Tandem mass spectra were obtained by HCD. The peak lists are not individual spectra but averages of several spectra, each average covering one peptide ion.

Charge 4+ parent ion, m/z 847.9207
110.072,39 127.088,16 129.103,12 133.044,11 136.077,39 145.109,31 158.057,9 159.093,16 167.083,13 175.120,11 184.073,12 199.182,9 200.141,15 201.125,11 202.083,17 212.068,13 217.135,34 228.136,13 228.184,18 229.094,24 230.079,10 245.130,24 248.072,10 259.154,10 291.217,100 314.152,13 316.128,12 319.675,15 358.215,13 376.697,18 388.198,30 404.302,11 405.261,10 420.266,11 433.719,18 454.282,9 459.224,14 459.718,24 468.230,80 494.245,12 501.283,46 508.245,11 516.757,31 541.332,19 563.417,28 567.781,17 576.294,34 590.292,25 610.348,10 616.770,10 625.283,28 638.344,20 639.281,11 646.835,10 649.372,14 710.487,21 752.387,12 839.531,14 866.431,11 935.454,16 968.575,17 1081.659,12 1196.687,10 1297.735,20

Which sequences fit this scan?
[+144.1021]-NELHNNS[+79.9663]PFLIC[+57.0215]SNNITDIEEFK[+144.1021]K[+144.1021] - 0.99

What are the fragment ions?
ion	m/z
y1	291.217
b7-H3PO4²⁺	468.230
b3	501.283
immonium H	110.072
int PF-CO	217.135
b8-H3PO4²⁺	516.757
cleaved tag	145.109
b2	388.198
y2	563.417
b9-H3PO4²⁺	590.292
int NN	229.094
int PF	245.130
y3	710.487
b4	638.344
y8	1297.735
y6²⁺	541.332
b5²⁺	376.697
b6²⁺	433.719
y5	968.575
int SN	202.083
b7-H3PO4	935.454
int NI-CO	200.141
b4²⁺	319.675
y8²⁺	649.372
y4	839.531
int NI	228.136
int PFL	358.215
int ELHN	494.245
int SN-H2O	184.073
b5	752.387
int SNN	316.128
y6	1081.659
b9²⁺	639.281
immonium C(cam)	133.044
b6	866.431
y4²⁺	420.266
a4	610.348
y7	1196.687
b10-H3PO4²⁺	646.835
int C[+57.0215]S	248.072
b1	259.154